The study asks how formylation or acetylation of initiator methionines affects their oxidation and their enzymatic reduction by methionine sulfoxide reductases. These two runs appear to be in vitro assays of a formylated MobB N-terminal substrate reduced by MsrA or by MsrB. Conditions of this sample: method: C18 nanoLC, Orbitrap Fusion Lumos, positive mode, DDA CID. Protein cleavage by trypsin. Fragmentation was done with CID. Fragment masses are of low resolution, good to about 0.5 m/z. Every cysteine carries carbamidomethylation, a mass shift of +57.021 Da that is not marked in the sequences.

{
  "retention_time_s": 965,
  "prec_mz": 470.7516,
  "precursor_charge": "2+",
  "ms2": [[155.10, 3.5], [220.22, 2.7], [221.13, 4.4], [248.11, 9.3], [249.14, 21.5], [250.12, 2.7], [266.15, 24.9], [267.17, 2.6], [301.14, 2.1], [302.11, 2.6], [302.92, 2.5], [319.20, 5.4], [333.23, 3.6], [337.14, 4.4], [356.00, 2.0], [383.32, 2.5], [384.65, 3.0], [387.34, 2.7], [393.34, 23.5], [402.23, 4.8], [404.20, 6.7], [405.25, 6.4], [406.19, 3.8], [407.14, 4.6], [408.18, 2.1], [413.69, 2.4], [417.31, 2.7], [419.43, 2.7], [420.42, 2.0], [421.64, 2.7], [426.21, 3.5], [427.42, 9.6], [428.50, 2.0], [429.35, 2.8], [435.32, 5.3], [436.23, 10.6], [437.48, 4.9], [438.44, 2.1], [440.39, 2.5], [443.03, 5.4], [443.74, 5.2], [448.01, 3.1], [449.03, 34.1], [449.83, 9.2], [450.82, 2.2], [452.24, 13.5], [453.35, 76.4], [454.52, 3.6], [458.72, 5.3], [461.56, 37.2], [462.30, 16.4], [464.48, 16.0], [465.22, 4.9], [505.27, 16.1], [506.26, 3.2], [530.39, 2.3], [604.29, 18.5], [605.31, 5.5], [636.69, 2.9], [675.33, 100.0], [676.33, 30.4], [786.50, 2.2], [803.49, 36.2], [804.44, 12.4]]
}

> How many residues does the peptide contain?
It has 9 residues.

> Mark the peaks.
333.23 = y3+ +TGR; 404.20 = y4+ +A; 505.27 = y5+ +T; 604.29 = y6+ +V; 675.33 = y7+ +A; 803.49 = y8+ +Q; 266.15 = b2+ +HQ; 337.14 = b3+ +A; 436.23 = b4+ +V; 786.50 = y8-NH3+; 393.34 = y8-H2O++; 248.11 = b2-H2O+; 249.14 = b2-NH3+; 319.20 = b3-H2O+; 461.56 = p-H2O++; 506.26 = y5+ M+1; 605.31 = y6+ M+1; 676.33 = y7+ M+1; 804.44 = y8+ M+1

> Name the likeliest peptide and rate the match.
HQAVTATGR, probability 99%

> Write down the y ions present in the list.
y3, y4, y5, y6, y7 and y8.

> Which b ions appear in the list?
b2, b3 and b4.